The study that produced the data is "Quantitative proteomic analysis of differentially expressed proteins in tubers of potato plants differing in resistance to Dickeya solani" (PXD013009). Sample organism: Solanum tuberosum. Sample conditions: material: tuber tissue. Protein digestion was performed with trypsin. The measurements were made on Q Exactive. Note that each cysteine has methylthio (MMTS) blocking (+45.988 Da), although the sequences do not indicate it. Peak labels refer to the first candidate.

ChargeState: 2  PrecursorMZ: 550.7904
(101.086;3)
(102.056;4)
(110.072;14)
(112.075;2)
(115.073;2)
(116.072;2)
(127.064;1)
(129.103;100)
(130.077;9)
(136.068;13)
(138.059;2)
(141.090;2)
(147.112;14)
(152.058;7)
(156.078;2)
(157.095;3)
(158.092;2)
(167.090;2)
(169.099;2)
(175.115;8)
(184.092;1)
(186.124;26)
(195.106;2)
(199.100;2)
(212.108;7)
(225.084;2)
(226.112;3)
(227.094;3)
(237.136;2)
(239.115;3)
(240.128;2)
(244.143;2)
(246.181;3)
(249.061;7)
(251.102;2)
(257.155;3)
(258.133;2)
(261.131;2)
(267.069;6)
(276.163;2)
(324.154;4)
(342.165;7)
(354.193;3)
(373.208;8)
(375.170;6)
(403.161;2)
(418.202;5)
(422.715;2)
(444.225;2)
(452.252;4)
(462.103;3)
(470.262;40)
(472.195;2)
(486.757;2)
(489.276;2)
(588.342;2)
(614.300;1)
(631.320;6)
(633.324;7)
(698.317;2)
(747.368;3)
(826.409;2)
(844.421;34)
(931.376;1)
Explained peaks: 147.112 -> y1 +K | 373.208 -> y3 +PE | 470.262 -> y4 +P | 633.324 -> y5 +Y | 747.368 -> y6 +N | 844.421 -> y7 +P | 422.715 -> y7^2 | 486.757 -> y8^2 +K | 631.320 -> b6 | 129.103 -> y1-H2O | 452.252 -> y4-H2O | 826.409 -> y7-H2O | 614.300 -> b6-NH3 | 324.154 -> PPE internal | 698.317 -> PNYPPE internal | 102.056 -> imm(E)
Proposed peptide: AGKPNYPPEK 99%
PTMs: none | Error: +0.0 ppm | Share of listed intensity explained: 55% | Bond coverage: 7 of 9 | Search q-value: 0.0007 | Neutral mass: 1099.566 Da | Stretches of unproven order: A1-G2, P8-E9